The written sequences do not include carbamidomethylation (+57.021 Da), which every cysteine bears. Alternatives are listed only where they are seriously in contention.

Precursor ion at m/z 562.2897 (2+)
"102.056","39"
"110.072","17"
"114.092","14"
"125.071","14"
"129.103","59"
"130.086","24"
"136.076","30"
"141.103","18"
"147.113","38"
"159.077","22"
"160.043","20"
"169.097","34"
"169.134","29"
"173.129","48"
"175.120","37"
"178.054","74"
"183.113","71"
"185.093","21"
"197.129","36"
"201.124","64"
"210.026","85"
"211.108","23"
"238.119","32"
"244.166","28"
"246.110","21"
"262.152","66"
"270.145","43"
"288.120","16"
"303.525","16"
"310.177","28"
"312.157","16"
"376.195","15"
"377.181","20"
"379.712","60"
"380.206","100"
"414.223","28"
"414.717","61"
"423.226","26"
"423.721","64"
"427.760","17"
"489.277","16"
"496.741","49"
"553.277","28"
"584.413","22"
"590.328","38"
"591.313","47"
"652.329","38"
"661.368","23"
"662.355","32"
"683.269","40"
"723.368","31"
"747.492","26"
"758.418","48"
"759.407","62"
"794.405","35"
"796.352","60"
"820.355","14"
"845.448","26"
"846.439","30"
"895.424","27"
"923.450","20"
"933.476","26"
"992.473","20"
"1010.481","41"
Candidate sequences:
* ISEAAGADYVK: 99%
PTMs: none | Chemical formula: C49H78N12O18 | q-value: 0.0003 | From protein: Deoxyribose-phosphate aldolase (deoC, A0ABT6TII9) | Observed mass: 1122.565 Da | Stretches of unproven order: G6-V10
Ions assigned:
183.113	b2-H2O
201.124	b2
129.103	y1-H2O
496.741	y10-H2O++
173.129	a2
1010.481	y10
102.056	E immonium
147.113	y1
652.329	y6
794.405	y8
723.368	y7
136.076	Y immonium
553.277	precursor-H2O++
130.086	y1-NH3
992.473	y10-H2O
923.450	y9
288.120	internal-SEA
312.157	b3-H2O

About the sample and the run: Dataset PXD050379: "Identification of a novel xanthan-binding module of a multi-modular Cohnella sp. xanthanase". In terms of species, the sample is from Cohnella sp. Experimental condition: strain: 56 VKM B-36720; genome: JAZDQE000000000; material: culture supernatant (secretome); extract: in-gel tryptic digest. Peptides were generated by digestion with trypsin. Acquired on Q Exactive HF with HCD.